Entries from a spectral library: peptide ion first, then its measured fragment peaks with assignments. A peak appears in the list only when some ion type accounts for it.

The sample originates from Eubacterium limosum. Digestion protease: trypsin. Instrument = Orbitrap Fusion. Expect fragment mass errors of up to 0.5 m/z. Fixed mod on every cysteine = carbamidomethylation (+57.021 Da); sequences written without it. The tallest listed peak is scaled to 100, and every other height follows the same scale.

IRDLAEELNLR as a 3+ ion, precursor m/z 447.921
[175.13,7] "y1"
[258.20,14] "y4 2+"
[285.19,14] "b5 2+"
[288.24,9] "y2"
[313.90,9] "y5-H2O 2+"
[322.68,11] "y5 2+"
[349.65,35] "b6 2+"
[387.53,11] "y6 2+"
[402.30,100] "y3"
[403.42,20] "y3 iso1"
[405.48,6] "b7-H2O 2+"
[414.35,54] "b7 2+"
[422.82,7] "y7 2+"
[442.18,49] "p-H2O 3+"
[461.82,7] "b8-H2O 2+"
[470.98,82] "b8 2+"
[498.40,9] "b4"
[515.40,48] "y4"
[516.40,15] "y4 iso1"
[569.47,26] "b5"
[570.27,12] "b5 iso1"
[584.38,9] "b10 2+"
[644.43,17] "y5"
[698.44,19] "b6"
[699.43,7] "b6 iso1"
[827.55,14] "b7"
[828.58,9] "b7 iso1"
Match confidence: almost certain, 99%

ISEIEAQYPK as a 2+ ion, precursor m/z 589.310
[312.21,24] "b3-H2O"
[330.26,24] "b3"
[407.19,57] "y3"
[415.28,18] "a4"
[443.24,26] "b4"
[489.36,26] "y8 2+"
[532.97,19] "y9 2+"
[572.35,29] "b5"
[580.03,95] "p-H2O 2+"
[606.25,71] "y5"
[607.20,18] "y5 iso1"
[735.33,100] "y6"
[736.31,45] "y6 iso1"
[771.38,31] "b7"
[848.39,48] "y7"
[849.43,25] "y7 iso1"
[934.36,25] "b8"
[977.42,46] "y8"
[978.41,29] "y8 iso1"
[1064.44,24] "y9"
Match confidence: almost certain, 99%